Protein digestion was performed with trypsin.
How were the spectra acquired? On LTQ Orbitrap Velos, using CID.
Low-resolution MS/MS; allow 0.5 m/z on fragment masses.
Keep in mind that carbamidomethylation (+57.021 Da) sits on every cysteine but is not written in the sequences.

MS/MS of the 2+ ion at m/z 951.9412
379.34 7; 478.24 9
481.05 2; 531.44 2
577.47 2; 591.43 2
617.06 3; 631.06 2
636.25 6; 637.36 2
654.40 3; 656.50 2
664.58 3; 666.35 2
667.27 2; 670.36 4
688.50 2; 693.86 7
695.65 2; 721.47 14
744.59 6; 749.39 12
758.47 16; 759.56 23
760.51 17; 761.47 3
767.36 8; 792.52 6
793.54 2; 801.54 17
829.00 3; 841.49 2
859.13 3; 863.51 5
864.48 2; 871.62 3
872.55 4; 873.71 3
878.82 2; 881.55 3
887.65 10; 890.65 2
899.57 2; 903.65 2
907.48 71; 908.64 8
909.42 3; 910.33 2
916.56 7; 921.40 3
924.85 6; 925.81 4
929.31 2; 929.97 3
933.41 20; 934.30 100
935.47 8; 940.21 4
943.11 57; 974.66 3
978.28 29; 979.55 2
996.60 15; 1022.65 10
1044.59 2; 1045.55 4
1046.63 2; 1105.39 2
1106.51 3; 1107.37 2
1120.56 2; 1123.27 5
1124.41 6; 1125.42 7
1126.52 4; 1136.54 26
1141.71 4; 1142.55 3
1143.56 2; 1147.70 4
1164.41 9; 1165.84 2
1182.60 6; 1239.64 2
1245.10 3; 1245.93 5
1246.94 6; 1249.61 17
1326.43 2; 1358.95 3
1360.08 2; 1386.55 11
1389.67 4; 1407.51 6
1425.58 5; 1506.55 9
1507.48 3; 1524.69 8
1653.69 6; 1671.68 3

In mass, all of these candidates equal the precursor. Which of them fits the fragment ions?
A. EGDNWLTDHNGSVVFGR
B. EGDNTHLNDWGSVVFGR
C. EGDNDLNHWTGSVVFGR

B, which is EGDNTHLNDWGSVVFGR. For the b and y ions, the match counts are 17 for A, 27 for B and 19 for C.

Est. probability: 99%
Identified fragments: 379.34 = y3, 478.24 = y4, 577.47 = y5, 721.47 = y7, 907.48 = y8, 1022.65 = y9, 1136.54 = y10, 1249.61 = y11, 1386.55 = y12, 693.86 = y12++, 801.54 = y14++, 887.65 = y16++, 654.40 = b6, 767.36 = b7, 996.60 = b9, 1182.60 = b10, 1239.64 = b11, 1425.58 = b13, 1524.69 = b14, 1671.68 = b15, 636.25 = b6-H2O, 749.39 = b7-H2O, 978.28 = b9-H2O, 1164.41 = b10-H2O, 1407.51 = b13-H2O, 1506.55 = b14-H2O, 1653.69 = b15-H2O, 943.11 = p-H2O++, 908.64 = y8 M+1, 1507.48 = b14-H2O M+1